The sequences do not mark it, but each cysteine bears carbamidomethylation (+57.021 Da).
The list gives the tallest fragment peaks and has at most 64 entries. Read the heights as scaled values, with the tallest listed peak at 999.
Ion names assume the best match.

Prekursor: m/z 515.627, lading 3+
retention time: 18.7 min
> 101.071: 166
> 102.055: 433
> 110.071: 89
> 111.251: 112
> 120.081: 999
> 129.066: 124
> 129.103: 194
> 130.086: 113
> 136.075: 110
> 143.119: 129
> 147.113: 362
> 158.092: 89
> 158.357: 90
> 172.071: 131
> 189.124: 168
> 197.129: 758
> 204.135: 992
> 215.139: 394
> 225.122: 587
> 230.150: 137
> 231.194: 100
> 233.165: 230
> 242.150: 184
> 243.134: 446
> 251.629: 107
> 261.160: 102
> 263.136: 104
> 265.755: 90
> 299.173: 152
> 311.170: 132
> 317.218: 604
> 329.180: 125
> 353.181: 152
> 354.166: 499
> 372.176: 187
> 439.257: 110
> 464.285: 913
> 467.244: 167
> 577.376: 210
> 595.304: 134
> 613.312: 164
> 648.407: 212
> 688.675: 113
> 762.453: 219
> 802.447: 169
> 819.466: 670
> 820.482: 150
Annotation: y1 +K (147.113), y2 +G (204.135), y3 +I (317.218), y4 +F (464.285), y5 +L (577.376), y6 +A (648.407), y7 +N (762.453), y8 +G (819.466), b2 +EL (243.134), b3 +E (372.176), b5 +LQ (613.312), y1-H2O (129.103), y1-NH3 (130.086), y8-NH3 (802.447), b2-H2O (225.122), b3-H2O (354.166), b4-H2O (467.244), b5-H2O (595.304), a1 (102.055), a2 (215.139), internal GN (172.071), internal LF-CO (233.165), internal LQ (242.150), internal LF (261.160), internal QIG (299.173), Imm-Q (101.071), Imm-F (120.081)
Peptide: ELELQIGNALFIGK
Confidence: very strong, 99%
Modifications: none; Calculated mass: 1543.8610 Da; Backbone bonds with an ion: 11 of 13; Source protein: Thyroxine-binding globulin (SERPINA7, P05543); Organism: Homo sapiens; Stretches of unproven order: E1-L2, L4-Q5

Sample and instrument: Biological source: Homo sapiens. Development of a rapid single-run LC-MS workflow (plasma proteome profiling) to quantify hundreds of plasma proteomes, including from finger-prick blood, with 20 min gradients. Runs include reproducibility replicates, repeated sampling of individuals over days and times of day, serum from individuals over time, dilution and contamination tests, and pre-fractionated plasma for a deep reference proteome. Cleavage enzyme: trypsin. MS/MS fragmentation: HCD.